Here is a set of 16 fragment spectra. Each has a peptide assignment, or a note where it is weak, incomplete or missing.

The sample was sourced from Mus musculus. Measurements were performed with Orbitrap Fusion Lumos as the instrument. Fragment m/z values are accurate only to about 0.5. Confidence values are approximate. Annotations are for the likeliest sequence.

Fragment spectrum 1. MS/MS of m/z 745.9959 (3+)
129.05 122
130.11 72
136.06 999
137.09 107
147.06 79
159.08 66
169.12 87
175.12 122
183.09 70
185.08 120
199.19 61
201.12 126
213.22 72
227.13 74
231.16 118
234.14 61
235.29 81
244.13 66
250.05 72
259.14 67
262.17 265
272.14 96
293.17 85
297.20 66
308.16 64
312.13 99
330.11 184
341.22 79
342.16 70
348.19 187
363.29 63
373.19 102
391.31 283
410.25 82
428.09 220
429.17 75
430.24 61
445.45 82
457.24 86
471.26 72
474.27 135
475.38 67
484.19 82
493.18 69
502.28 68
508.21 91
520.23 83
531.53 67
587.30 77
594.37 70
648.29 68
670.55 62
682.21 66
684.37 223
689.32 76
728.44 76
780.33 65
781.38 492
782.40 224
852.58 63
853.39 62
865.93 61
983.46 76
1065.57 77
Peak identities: none made
Interpretation: none found

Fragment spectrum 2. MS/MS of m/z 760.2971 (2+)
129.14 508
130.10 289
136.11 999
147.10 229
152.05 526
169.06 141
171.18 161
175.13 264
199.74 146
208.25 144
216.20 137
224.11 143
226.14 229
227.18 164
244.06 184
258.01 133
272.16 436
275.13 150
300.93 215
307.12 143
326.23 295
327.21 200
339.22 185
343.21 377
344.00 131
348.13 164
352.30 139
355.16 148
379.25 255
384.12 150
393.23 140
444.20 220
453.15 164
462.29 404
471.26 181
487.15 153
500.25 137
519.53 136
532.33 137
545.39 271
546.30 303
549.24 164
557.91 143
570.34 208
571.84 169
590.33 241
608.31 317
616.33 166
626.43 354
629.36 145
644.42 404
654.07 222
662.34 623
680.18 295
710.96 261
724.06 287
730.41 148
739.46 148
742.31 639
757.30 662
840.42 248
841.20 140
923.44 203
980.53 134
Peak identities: 175.13 (y1) | 343.21 (y3) | 444.20 (y4) | 545.39 (y5) | 757.30 (y7) | 379.25 (y7²⁺) | 216.20 (b2) | 840.42 (y8-H3PO4) | 384.12 (b4-NH3) | 326.23 (b3-H2O or y3-NH3)
Interpretation: QSQGT[Phospho]T[Phospho]PDTTPAR
Certainty: 95%
Formula: C54H92N18O29P2
Organism: Mus musculus

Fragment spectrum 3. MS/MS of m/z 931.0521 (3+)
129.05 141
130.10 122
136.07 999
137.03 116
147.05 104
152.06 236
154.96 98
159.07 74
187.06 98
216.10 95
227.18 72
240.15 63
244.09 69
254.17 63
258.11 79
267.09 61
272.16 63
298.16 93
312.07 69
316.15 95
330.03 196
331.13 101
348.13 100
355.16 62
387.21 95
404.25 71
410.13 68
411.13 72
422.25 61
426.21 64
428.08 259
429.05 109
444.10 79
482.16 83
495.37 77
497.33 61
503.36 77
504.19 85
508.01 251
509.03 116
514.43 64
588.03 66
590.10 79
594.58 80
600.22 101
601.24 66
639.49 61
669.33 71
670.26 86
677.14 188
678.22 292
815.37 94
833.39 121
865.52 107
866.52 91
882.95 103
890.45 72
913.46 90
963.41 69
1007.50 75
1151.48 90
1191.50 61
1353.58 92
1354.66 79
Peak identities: 147.05 (y1) | 404.25 (y3) | 503.36 (y4) | 600.22 (y5) | 482.16 (y8²⁺) | 187.06 (b2) | 316.15 (b3) | 444.10 (b5) | 588.03 (b7) | 1353.58 (b14) | 677.14 (b14²⁺) | 129.05 (y1-H2O) | 258.11 (y2-H2O) | 865.52 (y8-H3PO4) | 298.16 (b3-H2O) | 426.21 (b5-H2O) | 913.46 (b10-H2O) | 1191.50 (b12-H2O) | 159.07 (a2) | 387.21 (b4 or y3-NH3) | 1354.66 (b14+i)
Interpretation: DAEAGGSQSQT[Phospho]PGSTASSEPVS[Phospho]PVQEK
Certainty: 30%
Lower-ranked matches: DAEAGGSQSQTPGSTAS[Phospho]SEPVS[Phospho]PVQEK 20%; DAEAGGSQS[Phospho]QTPGSTASSEPVS[Phospho]PVQEK 15%; DAEAGGSQSQTPGSTASS[Phospho]EPVS[Phospho]PVQEK 15%
Organism: Mus musculus

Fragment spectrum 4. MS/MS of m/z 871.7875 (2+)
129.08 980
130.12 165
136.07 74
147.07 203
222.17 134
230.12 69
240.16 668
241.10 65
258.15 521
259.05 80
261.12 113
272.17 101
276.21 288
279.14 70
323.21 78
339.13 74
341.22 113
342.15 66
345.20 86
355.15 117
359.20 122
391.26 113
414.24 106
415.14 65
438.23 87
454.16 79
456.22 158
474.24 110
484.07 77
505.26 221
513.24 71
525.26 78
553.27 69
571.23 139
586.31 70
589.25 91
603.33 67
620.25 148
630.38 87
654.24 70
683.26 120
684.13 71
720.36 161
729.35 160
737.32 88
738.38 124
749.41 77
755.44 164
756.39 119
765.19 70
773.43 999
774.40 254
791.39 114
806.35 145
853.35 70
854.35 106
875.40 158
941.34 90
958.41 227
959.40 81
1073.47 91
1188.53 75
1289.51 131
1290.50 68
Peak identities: 147.07 (y1) | 276.21 (y2) | 391.26 (y3) | 505.26 (y4) | 620.25 (y5) | 749.41 (y6) | 806.35 (y7) | 258.15 (b2) | 359.20 (b3) | 474.24 (b4) | 589.25 (b5) | 129.08 (y1-H2O) | 603.33 (y5-NH3) | 875.40 (y8-H3PO4) | 438.23 (y8-H3PO4²⁺) | 586.31 (y10-H3PO4²⁺) | 240.16 (b2-H2O) | 341.22 (b3-H2O) | 456.22 (b4-H2O) | 571.23 (b5-H2O) | 513.24 (b9-H3PO4²⁺) | 230.12 (a2)
Interpretation: EKTDDT[Phospho]S[Phospho]GEDNDEK
Certainty: 99%
Formula: C60H97N17O39P2
Organism: Mus musculus

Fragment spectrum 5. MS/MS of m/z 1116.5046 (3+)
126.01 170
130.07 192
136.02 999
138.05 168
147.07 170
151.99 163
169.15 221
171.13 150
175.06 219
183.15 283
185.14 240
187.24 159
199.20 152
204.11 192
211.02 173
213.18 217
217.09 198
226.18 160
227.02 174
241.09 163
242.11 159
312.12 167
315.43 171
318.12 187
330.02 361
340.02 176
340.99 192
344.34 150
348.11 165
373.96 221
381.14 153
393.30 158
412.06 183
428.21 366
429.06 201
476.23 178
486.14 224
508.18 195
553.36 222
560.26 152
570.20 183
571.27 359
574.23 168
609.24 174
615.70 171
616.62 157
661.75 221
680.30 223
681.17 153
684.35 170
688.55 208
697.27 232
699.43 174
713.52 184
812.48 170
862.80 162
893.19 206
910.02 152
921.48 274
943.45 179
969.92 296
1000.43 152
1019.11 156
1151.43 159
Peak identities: none made
Interpretation: unidentified

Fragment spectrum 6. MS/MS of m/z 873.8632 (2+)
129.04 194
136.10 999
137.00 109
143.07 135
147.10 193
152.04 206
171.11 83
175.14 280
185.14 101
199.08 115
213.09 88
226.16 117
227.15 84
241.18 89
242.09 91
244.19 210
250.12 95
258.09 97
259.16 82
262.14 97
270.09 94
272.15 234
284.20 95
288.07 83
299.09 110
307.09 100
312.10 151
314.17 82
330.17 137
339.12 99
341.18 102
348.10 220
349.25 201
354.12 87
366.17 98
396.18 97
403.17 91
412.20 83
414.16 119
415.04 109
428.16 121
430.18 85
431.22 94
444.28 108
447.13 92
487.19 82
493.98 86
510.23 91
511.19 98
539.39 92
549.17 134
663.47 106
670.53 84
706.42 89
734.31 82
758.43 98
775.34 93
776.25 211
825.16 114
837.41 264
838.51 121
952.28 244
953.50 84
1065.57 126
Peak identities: 175.14 (y1) | 262.14 (y2) | 349.25 (y3) | 663.47 (y6) | 837.41 (y8) | 1065.57 (y10) | 171.11 (b2) | 244.19 (y2-H2O) | 354.12 (b5-H3PO4) | 549.17 (b6-H2O) | 143.07 (a2) | 838.51 (y8+i)
Interpretation: GLGS[Phospho]GDDLDSSSLNSSR
Certainty: 99%
Formula: C64H108N21O34P
Organism: Mus musculus

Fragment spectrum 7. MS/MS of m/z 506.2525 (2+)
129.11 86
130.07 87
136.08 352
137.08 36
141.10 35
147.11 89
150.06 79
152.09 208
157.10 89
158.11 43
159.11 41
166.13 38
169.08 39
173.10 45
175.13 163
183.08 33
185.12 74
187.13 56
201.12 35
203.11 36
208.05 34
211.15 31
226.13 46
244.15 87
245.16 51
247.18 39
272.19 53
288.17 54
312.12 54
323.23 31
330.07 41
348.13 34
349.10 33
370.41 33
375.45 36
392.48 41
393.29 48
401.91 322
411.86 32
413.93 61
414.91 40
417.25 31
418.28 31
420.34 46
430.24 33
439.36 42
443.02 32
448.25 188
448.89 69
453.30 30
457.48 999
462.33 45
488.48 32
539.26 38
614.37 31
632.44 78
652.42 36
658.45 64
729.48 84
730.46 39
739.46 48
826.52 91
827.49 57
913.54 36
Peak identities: 175.13 (y1) | 288.17 (y2) | 244.15 (y4²⁺) | 658.45 (y6) | 826.52 (y8-H3PO4) | 739.46 (b8-H3PO4) | 157.10 (b2-H3PO4 or y1-H2O) | 457.48 (precursor-H3PO4²⁺) | 827.49 (y8-H3PO4+i)
Interpretation: SS[Phospho]VNGAKIR
Certainty: 60%
Lower-ranked matches: S[Phospho]SVNGAKIR 40%

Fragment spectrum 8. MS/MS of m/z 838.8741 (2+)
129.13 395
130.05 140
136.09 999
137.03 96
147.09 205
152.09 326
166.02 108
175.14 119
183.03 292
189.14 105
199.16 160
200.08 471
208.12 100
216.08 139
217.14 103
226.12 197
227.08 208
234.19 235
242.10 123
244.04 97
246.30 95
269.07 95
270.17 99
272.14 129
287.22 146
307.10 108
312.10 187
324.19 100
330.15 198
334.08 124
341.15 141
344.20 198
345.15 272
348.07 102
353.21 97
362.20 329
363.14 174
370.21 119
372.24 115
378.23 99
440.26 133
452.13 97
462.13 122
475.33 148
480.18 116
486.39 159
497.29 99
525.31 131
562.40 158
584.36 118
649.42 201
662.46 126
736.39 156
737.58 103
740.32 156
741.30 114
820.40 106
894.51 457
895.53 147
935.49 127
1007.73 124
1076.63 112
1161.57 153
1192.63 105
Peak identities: 147.09 (y1) | 234.19 (y2) | 362.20 (y3) | 475.33 (y4) | 562.40 (y5) | 649.42 (y6) | 736.39 (y7) | 894.51 (y9) | 200.08 (b2) | 287.22 (b3) | 129.13 (y1-H2O) | 344.20 (y3-H2O) | 820.40 (y8-NH3) | 1076.63 (y11-H3PO4) | 183.03 (b2-NH3) | 269.07 (b3-H2O) | 270.17 (b3-NH3) | 370.21 (b4-H2O) | 895.53 (y9+i)
Interpretation: AQSTDS[Phospho]LGTSSSLQSK
Certainty: 75%
Lower-ranked matches: AQST[Phospho]DSLGTSSSLQSK 20%; AQS[Phospho]TDSLGTSSSLQSK 5%
Organism: Mus musculus

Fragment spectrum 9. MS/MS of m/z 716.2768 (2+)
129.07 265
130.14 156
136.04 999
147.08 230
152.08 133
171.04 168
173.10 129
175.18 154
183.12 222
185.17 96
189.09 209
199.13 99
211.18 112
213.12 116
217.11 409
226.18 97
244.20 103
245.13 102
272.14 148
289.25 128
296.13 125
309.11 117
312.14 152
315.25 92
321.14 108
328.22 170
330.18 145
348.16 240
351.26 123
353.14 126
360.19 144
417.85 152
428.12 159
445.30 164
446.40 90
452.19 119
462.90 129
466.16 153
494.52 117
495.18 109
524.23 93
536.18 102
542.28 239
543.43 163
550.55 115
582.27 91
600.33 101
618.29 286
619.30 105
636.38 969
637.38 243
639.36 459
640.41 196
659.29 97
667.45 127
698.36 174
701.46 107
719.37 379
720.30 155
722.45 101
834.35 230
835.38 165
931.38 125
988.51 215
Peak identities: 175.18 (y1) | 289.25 (y2) | 452.19 (y3) | 636.38 (y5) | 217.11 (b2) | 272.14 (y2-NH3) | 618.29 (y5-H2O) | 719.37 (y6-H3PO4) | 834.35 (y7-H3PO4) | 931.38 (y8-H3PO4) | 988.51 (y9-H3PO4) | 199.13 (b2-H2O) | 328.22 (b3-H2O) | 698.36 (b7-H3PO4) | 189.09 (a2) | 667.45 (precursor-H3PO4²⁺) | 136.04 (imm. Y) | 619.30 (y5-H2O+i) | 637.38 (y5+i) | 720.30 (y6-H3PO4+i)
Interpretation: TDEGPDT[Phospho]PSYNR
Certainty: 98%
Formula: C55H83N16O27P
Organism: Mus musculus

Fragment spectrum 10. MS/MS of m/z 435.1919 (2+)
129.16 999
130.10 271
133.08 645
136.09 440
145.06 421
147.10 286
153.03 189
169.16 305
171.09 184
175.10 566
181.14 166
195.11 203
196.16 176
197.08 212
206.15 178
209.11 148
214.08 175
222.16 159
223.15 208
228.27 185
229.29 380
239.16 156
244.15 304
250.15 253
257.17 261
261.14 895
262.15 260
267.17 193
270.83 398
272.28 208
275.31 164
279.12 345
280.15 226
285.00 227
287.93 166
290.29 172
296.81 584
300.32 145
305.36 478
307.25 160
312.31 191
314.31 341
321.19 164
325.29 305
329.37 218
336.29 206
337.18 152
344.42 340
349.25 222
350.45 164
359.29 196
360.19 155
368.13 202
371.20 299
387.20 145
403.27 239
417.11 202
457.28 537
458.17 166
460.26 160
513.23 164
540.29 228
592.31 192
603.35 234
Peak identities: 133.08 (y1) | 261.14 (y2) | 457.28 (y4) | 229.29 (y4²⁺) | 145.06 (b2) | 540.29 (y5-H3PO4) | 270.83 (y5-H3PO4²⁺) | 314.31 (y6-H3PO4²⁺) | 214.08 (b3-H2O) | 458.17 (y4+i)
Interpretation: GSST[Phospho]PVKN
Certainty: 65%
Lower-ranked matches: GSS[Phospho]TPVKN 25%; GS[Phospho]STPVKN 5%
Organism: Mus musculus

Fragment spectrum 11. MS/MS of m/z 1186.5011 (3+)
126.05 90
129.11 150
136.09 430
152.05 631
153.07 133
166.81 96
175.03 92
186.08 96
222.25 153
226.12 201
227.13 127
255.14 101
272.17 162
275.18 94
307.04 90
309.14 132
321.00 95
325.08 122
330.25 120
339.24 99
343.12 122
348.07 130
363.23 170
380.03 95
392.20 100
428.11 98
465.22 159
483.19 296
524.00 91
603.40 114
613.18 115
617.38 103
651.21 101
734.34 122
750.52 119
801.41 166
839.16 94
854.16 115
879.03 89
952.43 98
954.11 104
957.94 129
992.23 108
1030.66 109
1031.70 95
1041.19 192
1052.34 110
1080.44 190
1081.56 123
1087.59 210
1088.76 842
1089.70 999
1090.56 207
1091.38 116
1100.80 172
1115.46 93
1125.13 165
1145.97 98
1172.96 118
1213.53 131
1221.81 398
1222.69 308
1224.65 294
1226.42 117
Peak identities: none made
Interpretation: unknown

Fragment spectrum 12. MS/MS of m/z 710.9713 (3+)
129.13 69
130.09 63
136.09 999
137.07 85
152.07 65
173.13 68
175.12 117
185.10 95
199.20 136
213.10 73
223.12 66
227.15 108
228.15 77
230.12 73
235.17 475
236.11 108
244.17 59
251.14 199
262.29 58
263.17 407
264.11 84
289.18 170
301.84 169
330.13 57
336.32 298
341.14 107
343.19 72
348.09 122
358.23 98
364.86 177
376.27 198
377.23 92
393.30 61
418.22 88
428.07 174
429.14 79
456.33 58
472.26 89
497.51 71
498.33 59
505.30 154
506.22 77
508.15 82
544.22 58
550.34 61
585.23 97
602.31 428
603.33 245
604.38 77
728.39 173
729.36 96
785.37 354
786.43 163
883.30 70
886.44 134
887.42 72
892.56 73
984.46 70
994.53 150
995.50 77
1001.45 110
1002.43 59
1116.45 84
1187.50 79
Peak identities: 175.12 (y1) | 289.18 (y2) | 418.22 (y3) | 505.30 (y4) | 602.31 (y5) | 301.84 (y5²⁺) | 883.30 (y8) | 550.34 (y10²⁺) | 263.17 (b2) | 376.27 (b3) | 585.23 (y5-NH3) | 336.32 (y6-H3PO4²⁺) | 728.39 (y7-H3PO4) | 364.86 (y7-H3PO4²⁺) | 785.37 (y8-H3PO4) | 393.30 (y8-H3PO4²⁺) | 1001.45 (y10-H3PO4) | 1116.45 (y11-H3PO4) | 1187.50 (y12-H3PO4) | 358.23 (b3-H2O) | 235.17 (a2) | 136.09 (imm. Y) | 729.36 (y7-H3PO4+i) | 786.43 (y8-H3PO4+i) | 1002.43 (y10-H3PO4+i)
Interpretation: YVLLNDQADDTGGS[Phospho]PSENR
Certainty: 99%
Formula: C84H132N25O38P
Organism: Mus musculus

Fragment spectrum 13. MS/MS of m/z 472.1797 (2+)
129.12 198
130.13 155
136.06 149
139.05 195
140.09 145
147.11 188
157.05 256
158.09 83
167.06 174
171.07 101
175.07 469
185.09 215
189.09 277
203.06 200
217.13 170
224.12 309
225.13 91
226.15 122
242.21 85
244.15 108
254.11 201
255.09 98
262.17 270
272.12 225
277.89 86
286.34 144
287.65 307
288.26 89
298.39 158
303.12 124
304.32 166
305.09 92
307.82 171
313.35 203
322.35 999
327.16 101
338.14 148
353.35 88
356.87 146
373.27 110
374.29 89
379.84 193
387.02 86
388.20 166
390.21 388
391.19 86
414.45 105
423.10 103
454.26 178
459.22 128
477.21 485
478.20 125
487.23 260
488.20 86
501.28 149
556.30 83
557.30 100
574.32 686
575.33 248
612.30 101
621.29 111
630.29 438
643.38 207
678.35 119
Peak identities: 303.12 (y2) | 390.21 (y3) | 477.21 (y4) | 574.32 (y5) | 287.65 (y5²⁺) | 203.06 (b2) | 459.22 (y4-H2O) | 556.30 (y5-H2O) | 557.30 (y5-NH3) | 643.38 (y6-H3PO4) | 322.35 (y6-H3PO4²⁺) | 185.09 (b2-H2O) | 272.12 (b3-H3PO4) | 175.07 (y1 or a2) | 391.19 (y3+i) | 478.20 (y4+i) | 575.33 (y5+i)
Interpretation: SDS[Phospho]PSSQR
Certainty: 95%
Formula: C32H55N12O19P

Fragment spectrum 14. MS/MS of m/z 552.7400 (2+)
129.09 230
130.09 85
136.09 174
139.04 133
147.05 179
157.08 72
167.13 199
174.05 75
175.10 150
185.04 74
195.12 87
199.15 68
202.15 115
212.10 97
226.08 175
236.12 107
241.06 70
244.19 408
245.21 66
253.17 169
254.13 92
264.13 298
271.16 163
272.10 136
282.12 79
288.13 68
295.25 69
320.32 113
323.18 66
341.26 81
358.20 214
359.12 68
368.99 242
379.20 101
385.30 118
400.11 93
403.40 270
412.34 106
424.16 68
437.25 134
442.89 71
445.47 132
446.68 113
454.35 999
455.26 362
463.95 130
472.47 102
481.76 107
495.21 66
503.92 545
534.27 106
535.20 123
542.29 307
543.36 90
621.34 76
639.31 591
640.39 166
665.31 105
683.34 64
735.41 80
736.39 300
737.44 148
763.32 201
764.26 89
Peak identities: 147.05 (y1) | 358.20 (y3) | 542.29 (y5) | 639.31 (y6) | 320.32 (y6²⁺) | 736.39 (y7) | 202.15 (b2) | 368.99 (b3) | 129.09 (y1-H2O) | 621.34 (y6-H2O) | 185.04 (b2-NH3) | 271.16 (b3-H3PO4) | 174.05 (a2) | 535.20 (a5) | 503.92 (precursor-H3PO4²⁺) | 359.12 (y3+i) | 543.36 (y5+i) | 640.39 (y6+i) | 737.44 (y7+i)
Interpretation: NSS[Phospho]PPPSPNK
Certainty: 60%
Lower-ranked matches: NS[Phospho]SPPPSPNK 40%
Organism: Mus musculus

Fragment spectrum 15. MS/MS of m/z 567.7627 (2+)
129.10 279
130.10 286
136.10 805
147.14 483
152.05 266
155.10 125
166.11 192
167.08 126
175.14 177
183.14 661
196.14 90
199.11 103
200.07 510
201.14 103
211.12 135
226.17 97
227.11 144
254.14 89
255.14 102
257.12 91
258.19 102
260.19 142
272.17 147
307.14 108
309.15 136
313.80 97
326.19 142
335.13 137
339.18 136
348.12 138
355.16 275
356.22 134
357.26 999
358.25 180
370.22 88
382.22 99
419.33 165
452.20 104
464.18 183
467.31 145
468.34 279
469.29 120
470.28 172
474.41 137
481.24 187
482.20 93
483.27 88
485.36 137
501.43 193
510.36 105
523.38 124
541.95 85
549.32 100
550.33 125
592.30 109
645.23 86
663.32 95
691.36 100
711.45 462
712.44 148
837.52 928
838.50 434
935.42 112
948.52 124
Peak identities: 147.14 (y1) | 260.19 (y2) | 357.26 (y3) | 485.36 (y4) | 711.45 (y6) | 935.42 (y8) | 200.07 (b2) | 257.12 (b3) | 129.10 (y1-H2O) | 130.10 (y1-NH3) | 339.18 (y3-H2O) | 467.31 (y4-H2O) | 837.52 (y8-H3PO4) | 183.14 (b2-NH3) | 326.19 (b4-H3PO4) | 468.34 (y4-NH3 or y8²⁺) | 358.25 (y3+i) | 712.44 (y6+i) | 838.50 (y8-H3PO4+i)
Interpretation: AQGS[Phospho]PEQPLK
Certainty: 99%
Formula: C45H76N13O19P
Organism: Mus musculus

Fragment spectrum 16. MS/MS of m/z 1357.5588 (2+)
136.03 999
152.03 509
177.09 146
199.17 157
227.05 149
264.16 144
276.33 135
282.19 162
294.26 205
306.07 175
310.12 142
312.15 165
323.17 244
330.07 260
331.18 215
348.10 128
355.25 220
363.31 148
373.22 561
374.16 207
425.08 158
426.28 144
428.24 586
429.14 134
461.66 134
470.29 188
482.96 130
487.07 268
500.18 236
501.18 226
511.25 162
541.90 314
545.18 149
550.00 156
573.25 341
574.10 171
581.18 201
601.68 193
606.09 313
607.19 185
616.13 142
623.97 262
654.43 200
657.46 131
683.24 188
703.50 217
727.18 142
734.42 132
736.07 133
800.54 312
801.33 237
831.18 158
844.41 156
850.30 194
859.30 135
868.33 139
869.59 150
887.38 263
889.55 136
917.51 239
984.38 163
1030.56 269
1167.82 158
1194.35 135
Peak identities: 276.33 (y2) | 373.22 (y3) | 616.13 (y5) | 703.50 (y6) | 800.54 (y7) | 1030.56 (y9) | 1167.82 (y22²⁺) | 355.25 (y3-H2O) | 470.29 (y4-NH3) | 282.19 (b3-H3PO4) | 573.25 (b6-H3PO4) | 887.38 (b9-H3PO4) | 984.38 (b10-H3PO4) | 736.07 (b15-H3PO4²⁺) | 574.10 (b6-H3PO4+i)
Interpretation: S[Phospho]PDPGHANEPQMGLGDTEPSENPEK via the M+1 peak
Certainty: 98%
Formula: C108H166N31O47PS
Organism: Mus musculus